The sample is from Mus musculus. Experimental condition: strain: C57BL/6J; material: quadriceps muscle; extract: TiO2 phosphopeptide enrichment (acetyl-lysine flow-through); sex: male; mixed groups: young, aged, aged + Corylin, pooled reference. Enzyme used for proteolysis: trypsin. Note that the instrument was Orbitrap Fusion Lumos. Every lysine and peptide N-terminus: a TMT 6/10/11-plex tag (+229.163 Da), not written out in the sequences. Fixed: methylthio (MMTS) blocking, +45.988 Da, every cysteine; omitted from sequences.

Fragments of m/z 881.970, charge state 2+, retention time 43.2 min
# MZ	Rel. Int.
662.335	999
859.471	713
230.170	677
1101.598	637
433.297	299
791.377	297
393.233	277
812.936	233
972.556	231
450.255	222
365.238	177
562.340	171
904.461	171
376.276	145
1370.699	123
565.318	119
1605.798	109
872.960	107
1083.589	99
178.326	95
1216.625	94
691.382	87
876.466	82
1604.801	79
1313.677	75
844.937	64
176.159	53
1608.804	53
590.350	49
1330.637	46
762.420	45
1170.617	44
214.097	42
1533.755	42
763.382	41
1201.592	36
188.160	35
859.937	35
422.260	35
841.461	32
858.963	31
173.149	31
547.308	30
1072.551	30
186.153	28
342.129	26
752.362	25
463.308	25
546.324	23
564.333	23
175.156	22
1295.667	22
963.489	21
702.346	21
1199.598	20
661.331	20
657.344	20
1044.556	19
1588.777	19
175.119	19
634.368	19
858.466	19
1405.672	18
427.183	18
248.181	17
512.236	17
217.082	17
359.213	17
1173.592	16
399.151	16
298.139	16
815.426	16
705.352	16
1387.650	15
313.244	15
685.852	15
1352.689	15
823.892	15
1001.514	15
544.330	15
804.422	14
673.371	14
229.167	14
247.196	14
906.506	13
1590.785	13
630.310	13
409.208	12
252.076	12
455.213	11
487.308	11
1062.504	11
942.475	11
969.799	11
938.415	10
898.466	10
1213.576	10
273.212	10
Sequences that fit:
1. YGPN(deam)ELPAEEGK, probability 0.99
Mods: deamidation on N4 | Chemical formula: C73[13C]8H125N15[15N]2O26 | Calculated mass: 1761.9191 Da | Intensity explained: 78% | Protein: Sarcoplasmic/endoplasmic reticulum calcium ATPase 1 (Atp2a1, Q8R429) | Protein's organism: Mus musculus | Order not fixed by the main ion series: none
Annotated peaks:
230.170 intact tag
298.139 int. PAE
342.129 int. PN(deam)E
365.238 a1
376.276 y1
393.233 b1
399.151 int. GPN(deam)E
422.260 a2
427.183 int. PAEE
433.297 y2
450.255 b2
455.213 int. PN(deam)EL
544.330 y3-18
547.308 b3
562.340 y3
657.344 y10(2+)
662.335 b4
673.371 y4-18
685.852 y11(2+)
691.382 y4
762.420 y5
763.382 a5
791.377 b5
841.461 y6-18
859.471 y6
872.960 precursor-18(2+)
876.466 a6
904.461 b6
972.556 y7
1001.514 b7
1044.556 a8
1072.551 b8
1083.589 y8-18
1101.598 y8
1173.592 a9
1199.598 y9-17
1201.592 b9
1216.625 y9
1295.667 y10-18
1313.677 y10
1330.637 b10
1352.689 y11-18
1370.699 y11
1387.650 b11